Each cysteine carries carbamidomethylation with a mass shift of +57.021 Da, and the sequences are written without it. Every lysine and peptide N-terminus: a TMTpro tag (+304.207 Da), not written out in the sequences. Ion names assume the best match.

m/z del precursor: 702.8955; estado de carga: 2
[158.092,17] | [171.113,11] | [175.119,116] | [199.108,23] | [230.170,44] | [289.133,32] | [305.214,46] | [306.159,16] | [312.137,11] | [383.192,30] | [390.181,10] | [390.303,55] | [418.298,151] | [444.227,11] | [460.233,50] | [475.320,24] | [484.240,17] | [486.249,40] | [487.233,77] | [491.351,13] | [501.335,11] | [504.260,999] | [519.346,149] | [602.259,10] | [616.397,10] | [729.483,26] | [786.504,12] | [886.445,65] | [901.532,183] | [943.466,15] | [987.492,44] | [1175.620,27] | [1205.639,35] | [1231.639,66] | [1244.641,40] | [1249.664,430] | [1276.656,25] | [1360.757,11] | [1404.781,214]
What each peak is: y1-NH3 at 158.092 | int. IG at 171.113 | y1 at 175.119 | int. TP at 199.108 | y2-NH3 at 289.133 | whole tag at 305.214 | y2 at 306.159 | int. PIGD at 383.192 | y3-NH3 at 390.181 | a1 at 390.303 | b1 at 418.298 | y4-H2O at 486.249 | y4-NH3 at 487.233 | a2 at 491.351 | b2-H2O at 501.335 | y4 at 504.260 | b2 at 519.346 | y5-NH3 at 602.259 | b3 at 616.397 | b4 at 729.483 | b5 at 786.504 | y8 at 886.445 | b6 at 901.532 | y9 at 987.492 | precursor at 1404.781
Sequences that fit:
1. LTPIGDPTMR - 0.99
PTMs: only the fixed ones | Molecular formula: C55[13C]7H106N14[15N]2O18S | Monoisotopic mass: 1403.7767 Da | Precursor mass error: -0.2 ppm | Explained intensity: 75% | Cleavages seen: 8 of 9 | From protein: Titin (TTN, A0A9F5I8Y1) | Residues: 1706-1715 | Organism: Python bivittatus | Order not shown by the fragments: P7-T8

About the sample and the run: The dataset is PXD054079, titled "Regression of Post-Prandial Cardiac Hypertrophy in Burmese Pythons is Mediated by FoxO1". The biological source of the sample is Python bivittatus. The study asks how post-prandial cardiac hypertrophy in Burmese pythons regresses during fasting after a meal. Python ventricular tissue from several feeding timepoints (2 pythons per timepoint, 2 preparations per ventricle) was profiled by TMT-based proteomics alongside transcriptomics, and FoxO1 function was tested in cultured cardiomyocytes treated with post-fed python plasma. Recorded for this sample: material: heart ventricle tissue; mixed: pooled feeding timepoints (TMT multiplex). The proteins underwent trypsin digestion. MS instrument: Q Exactive HF-X. Where isotope peaks gave a fragment's charge, it was converted to its singly charged m/z.